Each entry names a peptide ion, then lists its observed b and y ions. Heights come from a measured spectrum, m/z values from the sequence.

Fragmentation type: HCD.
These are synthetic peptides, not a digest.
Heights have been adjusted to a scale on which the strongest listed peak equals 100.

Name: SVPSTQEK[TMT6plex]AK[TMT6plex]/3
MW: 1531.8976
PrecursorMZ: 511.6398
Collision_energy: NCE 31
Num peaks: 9
187.108 9 b2
376.276 8 y1
402.789 12 y3 2+
447.313 9 y2
467.310 17 y4 2+
531.340 18 y5 2+
581.863 38 y6 2+
625.379 48 y7 2+
673.906 100 y8 2+

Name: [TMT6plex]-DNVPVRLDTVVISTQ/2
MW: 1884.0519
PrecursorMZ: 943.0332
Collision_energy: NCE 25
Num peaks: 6
345.197 33 b1
558.308 17 b3
569.825 33 b8 2+
719.417 67 b11 2+
775.959 100 b12 2+
819.475 50 b13 2+

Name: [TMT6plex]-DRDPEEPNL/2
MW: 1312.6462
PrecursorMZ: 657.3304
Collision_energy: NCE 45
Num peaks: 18
132.102 7 y1
246.145 32 y2
343.198 37 y3
345.197 38 b1
357.193 10 b4 2+
421.714 77 b5 2+
472.240 100 y4
486.235 53 b6 2+
501.298 27 b2
534.762 37 b7 2+
591.783 8 b8 2+
601.283 8 y5
616.325 52 b3
698.336 2 y6
713.378 3 b4
842.421 22 b5
969.464 5 y8
971.463 17 b6

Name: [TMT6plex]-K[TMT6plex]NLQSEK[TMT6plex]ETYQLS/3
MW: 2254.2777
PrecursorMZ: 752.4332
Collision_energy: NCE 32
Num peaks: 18
106.050 8 y1
219.134 23 y2
294.218 15 b1 2+
351.239 38 b2 2+
407.781 77 b3 2+
471.810 77 b4 2+
515.326 23 b5 2+
579.848 38 b6 2+
587.428 15 b1
758.477 38 b7 2+
814.555 15 b3
822.998 46 b8 2+
873.522 77 b9 2+
955.054 69 b10 2+
1019.083 100 b11 2+
1097.604 15 y7
1158.688 8 b6
1313.679 15 y9

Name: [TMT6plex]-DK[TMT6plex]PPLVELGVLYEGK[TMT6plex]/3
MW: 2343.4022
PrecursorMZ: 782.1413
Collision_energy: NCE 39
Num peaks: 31
345.197 14 b1
351.731 9 b2 2+
376.276 10 y1
400.258 9 b3 2+
433.297 45 y2
448.784 4 b4 2+
505.326 46 b5 2+
554.860 40 b6 2+
562.340 36 y3
619.381 88 b7 2+
675.924 34 b8 2+
702.455 12 b2
704.434 100 b9 2+
725.403 51 y4
753.968 27 b10 2+
773.458 3 y12 2+
799.508 1 b3
810.510 6 b11 2+
821.984 2 y13 2+
838.487 34 y5
937.556 6 y6
994.577 17 y7
1000.613 1 y14 2+
1009.645 4 b5
1107.661 6 y8
1108.713 5 b6
1236.704 4 y9
1237.756 8 b7
1335.772 3 y10
1350.840 2 b8
1506.930 1 b10

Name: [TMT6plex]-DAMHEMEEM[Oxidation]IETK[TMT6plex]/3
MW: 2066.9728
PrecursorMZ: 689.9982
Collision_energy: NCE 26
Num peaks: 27
342.670 11 b4 2+
345.197 4 b1
376.276 30 y1
407.192 43 b5 2+
416.234 1 b2
433.746 4 y5 2+
472.712 22 b6 2+
477.323 44 y2
498.268 3 y6 2+
537.233 42 b7 2+
547.275 9 b3
562.789 1 y7 2+
601.755 63 b8 2+
606.366 75 y3
675.272 100 b9 2+
719.450 39 y4
731.814 33 b10 2+
796.336 23 b11 2+
813.376 11 b5
846.859 4 b12 2+
866.485 15 y5
944.417 6 b6
995.528 9 y6
1073.459 9 b7
1124.571 8 y7
1202.502 7 b8
1255.611 4 y8

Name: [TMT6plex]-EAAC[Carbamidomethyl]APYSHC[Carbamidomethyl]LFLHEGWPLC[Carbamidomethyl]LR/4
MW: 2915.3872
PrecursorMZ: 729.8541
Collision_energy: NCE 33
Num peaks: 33
175.119 11 y1
329.689 14 y5 2+
430.250 7 b2
448.234 9 y3
501.287 17 b3
561.318 7 y4
584.290 13 y9 2+
608.785 6 b9 2+
613.305 10 y14 3+
629.634 16 b14 3+
640.832 5 y10 2+
658.370 100 y5
661.318 33 b4
672.648 26 b15 3+
688.800 16 b10 2+
691.656 39 b16 3+
729.021 11 y17 3+
732.355 57 b5
745.342 36 b11 2+
818.876 45 b12 2+
844.450 12 y6
850.924 8 y13 2+
875.418 32 b13 2+
901.471 39 y7
919.453 7 y14 2+
962.969 12 y15 2+
992.471 6 b7
1008.469 7 b15 2+
1030.514 29 y8
1044.501 8 y16 2+
1079.503 8 b8
1093.027 15 y17 2+
1167.573 7 y9

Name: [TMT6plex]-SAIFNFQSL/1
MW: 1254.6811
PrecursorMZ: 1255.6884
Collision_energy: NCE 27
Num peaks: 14
317.202 11 b1
347.193 3 y3
388.239 34 b2
494.261 2 y4
501.323 93 b3
608.304 1 y5
648.392 74 b4
755.372 3 y6
762.435 81 b5
868.456 2 y7
909.503 95 b6
939.493 3 y8
1037.562 100 b7
1124.594 55 b8

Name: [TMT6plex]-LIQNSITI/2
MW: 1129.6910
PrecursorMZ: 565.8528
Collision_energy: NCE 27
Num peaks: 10
132.102 8 y1
233.150 100 y2
343.254 4 b1
346.234 2 y3
456.338 10 b2
584.397 14 b3
698.440 15 b4
785.472 48 b5
898.556 68 b6
999.604 7 b7

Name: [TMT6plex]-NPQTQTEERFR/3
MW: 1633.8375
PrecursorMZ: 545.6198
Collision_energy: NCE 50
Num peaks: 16
175.119 23 y1
239.648 6 y3 2+
304.169 10 y4 2+
322.187 16 y2
344.213 100 b1
441.266 8 b2
478.288 3 y3
533.767 1 y8 2+
569.324 13 b3
597.797 2 y9 2+
607.331 2 y4
646.323 4 y10 2+
670.372 3 b4
736.374 1 y5
837.421 1 y6
1066.528 1 y8